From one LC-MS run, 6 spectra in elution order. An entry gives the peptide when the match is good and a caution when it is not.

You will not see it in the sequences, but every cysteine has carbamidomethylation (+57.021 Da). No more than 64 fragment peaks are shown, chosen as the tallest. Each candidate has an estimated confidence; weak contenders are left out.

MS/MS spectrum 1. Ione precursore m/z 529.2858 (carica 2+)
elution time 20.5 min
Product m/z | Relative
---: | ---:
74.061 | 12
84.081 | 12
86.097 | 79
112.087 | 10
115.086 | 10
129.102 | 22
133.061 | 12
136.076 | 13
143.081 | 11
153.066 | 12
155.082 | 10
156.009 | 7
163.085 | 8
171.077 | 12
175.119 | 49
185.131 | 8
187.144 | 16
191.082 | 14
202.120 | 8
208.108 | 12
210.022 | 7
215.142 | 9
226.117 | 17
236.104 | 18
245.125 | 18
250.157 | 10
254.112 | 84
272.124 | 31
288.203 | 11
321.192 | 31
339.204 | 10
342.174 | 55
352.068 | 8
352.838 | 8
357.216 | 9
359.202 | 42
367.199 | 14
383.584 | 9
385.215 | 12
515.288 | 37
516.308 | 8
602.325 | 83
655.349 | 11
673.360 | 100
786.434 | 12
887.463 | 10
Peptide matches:
1) T[-18.0106]STLASGVPSR [toss-up, 45%]
2) TS[-18.0106]TLASGVPSR [toss-up, 40%]
Too few site-determining ions to place the modification firmly.
Observed mass: 1056.557 Da
Peak assignments (best match):
imm T 74.061
imm L/I 86.097
imm R-NH3 112.087
a_2 143.081
b_2-H2O 153.066
b_2 171.077
y_1 175.119
y_2-NH3 245.125
b_3-H2O 254.112
b_3 272.124
y_3-NH3 342.174
y_3 359.202
b_4-H2O 367.199
y_5 515.288
y_6 602.325
y_7-H2O 655.349
y_7 673.360
y_8 786.434

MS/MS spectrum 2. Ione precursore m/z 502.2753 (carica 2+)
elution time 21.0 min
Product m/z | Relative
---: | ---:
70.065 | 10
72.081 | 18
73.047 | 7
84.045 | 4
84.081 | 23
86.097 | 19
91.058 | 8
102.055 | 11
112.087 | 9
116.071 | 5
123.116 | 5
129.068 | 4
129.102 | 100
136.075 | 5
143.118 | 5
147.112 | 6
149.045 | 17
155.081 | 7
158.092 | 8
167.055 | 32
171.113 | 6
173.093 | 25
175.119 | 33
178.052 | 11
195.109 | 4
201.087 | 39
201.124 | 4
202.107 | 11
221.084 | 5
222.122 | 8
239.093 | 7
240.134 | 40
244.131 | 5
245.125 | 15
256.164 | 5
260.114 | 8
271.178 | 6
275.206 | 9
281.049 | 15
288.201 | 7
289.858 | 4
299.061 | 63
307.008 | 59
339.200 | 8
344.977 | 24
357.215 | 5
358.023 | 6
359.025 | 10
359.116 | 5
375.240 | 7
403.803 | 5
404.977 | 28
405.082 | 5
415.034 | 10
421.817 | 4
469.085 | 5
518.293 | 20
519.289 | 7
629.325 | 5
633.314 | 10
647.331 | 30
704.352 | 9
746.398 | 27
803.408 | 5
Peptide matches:
1) EKVETELR [very likely, 85%]
Chemical formula: C42H74N12O16
Precursor error: +1.5 ppm
Observed mass: 1002.536 Da
Residues whose order the peaks leave open: E1-K2, T5-E6
Peak assignments:
imm V 72.081
imm E-H2O 84.045
imm K-NH3 84.081
imm L/I 86.097
a_1 102.055
imm R-NH3 112.087
y_1-NH3 158.092
y_1 175.119
b_2-H2O 240.134
y_2-NH3 271.178
y_2 288.201
b_3-H2O 339.200
b_3 357.215
y_4 518.293
y_5-H2O 629.325
y_5 647.331
y_6 746.398

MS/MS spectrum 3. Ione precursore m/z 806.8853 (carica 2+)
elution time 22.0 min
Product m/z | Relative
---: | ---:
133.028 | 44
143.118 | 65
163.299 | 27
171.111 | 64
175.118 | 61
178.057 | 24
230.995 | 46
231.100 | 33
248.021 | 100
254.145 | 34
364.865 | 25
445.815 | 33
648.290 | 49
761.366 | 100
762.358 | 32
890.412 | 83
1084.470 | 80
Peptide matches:
1) AVTEQGHELSNE[+14.0157]ER [long shot, 20%]
2) AVTEQGHELSNEE[+14.0157]R [long shot, 20%]
Too few site-determining ions to place the modification firmly.
Observed mass: 1611.756 Da
Peak assignments (best match):
a_2 143.118
b_2 171.111
y_1 175.118
b_3-H2O 254.145
y_5 648.290
y_6 761.366
y_13-H2O^2 762.358
y_7 890.412
y_9 1084.470

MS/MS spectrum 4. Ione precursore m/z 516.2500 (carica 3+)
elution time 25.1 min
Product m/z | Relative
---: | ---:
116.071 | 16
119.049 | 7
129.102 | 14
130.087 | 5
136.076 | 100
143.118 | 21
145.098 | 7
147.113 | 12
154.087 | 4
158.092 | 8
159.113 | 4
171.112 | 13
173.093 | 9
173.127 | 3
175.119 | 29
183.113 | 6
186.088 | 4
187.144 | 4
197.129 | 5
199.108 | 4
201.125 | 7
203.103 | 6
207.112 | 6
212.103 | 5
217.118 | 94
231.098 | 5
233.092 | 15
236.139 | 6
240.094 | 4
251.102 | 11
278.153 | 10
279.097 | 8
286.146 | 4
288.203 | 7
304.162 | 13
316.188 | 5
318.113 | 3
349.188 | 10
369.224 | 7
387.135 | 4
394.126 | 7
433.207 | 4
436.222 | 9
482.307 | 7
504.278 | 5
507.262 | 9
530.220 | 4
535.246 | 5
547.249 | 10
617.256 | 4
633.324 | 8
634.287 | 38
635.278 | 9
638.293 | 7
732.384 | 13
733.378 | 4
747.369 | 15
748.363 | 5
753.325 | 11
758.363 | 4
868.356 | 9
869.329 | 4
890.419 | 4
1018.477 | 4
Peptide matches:
1) AVTEQGAE[+14.0157]LSNEER [very likely, 90%]
Chemical formula: C62H103N19O27
Precursor error: +0.7 ppm
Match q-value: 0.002
Observed mass: 1545.728 Da
Residues whose order the peaks leave open: A1-V2, E4-Q5, G6-A7
Peak assignments:
a_2 143.118
y_1-NH3 158.092
b_2 171.112
y_1 175.119
y_2-H2O 286.146
y_2 304.162
y_3 433.207
y_4-NH3 530.220
y_4 547.249
y_5-NH3 617.256
y_5 634.287
y_11^2 638.293
y_6 747.369
y_7 890.419
y_9 1018.477

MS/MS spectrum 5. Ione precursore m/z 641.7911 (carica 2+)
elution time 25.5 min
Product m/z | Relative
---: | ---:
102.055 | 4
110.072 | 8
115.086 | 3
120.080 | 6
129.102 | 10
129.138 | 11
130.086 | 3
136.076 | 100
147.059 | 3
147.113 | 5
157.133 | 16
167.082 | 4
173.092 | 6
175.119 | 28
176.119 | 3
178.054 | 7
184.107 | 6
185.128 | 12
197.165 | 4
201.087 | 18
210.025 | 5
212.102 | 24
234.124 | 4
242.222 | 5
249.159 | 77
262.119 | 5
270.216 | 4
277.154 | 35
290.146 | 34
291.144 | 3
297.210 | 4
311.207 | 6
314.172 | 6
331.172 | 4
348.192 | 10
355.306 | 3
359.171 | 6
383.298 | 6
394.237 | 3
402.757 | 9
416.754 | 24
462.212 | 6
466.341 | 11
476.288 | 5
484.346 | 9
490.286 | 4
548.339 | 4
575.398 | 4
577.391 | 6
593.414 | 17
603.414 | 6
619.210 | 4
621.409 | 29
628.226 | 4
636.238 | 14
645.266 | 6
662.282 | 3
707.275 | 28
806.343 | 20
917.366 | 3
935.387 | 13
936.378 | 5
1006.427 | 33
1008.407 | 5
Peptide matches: no peptide assigned
Observed mass: 1281.568 Da

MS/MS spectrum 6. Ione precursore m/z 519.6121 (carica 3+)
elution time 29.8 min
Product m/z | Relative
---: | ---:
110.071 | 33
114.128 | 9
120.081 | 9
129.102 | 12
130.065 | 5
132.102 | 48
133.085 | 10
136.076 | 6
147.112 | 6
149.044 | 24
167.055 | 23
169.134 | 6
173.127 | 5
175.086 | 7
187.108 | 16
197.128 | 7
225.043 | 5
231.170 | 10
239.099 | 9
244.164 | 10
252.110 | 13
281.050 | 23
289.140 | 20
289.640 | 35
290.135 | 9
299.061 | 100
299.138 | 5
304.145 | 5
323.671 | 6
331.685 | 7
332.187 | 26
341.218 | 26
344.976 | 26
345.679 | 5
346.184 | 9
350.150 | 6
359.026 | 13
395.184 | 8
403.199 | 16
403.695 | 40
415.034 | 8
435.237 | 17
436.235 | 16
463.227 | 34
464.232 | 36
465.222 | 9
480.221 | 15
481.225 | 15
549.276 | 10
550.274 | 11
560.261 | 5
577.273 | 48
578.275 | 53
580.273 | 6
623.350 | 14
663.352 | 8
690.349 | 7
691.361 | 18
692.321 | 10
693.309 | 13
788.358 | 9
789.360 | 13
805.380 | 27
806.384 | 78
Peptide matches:
1) LAW[+31.9898]FQQKPGQPPK [very likely, 85%]
Chemical formula: C73H109N19O19
Precursor error: -0.2 ppm
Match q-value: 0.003
Observed mass: 1555.814 Da
Residues whose order the peaks leave open: L1-W3, P8-Q10
Peak assignments:
imm F 120.081
y_1-H2O 129.102
y_1 147.112
y_2 244.164
y_3 341.218
b_3 403.199
b_4 550.274
y_6 623.350
b_6-NH3 789.360
b_6 806.384

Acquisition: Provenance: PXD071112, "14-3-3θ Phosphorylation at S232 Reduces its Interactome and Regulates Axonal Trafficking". The biological source of the sample is Mus musculus. For digestion, trypsin was used. Acquisition details: instrument LTQ Orbitrap Velos, fragmentation HCD.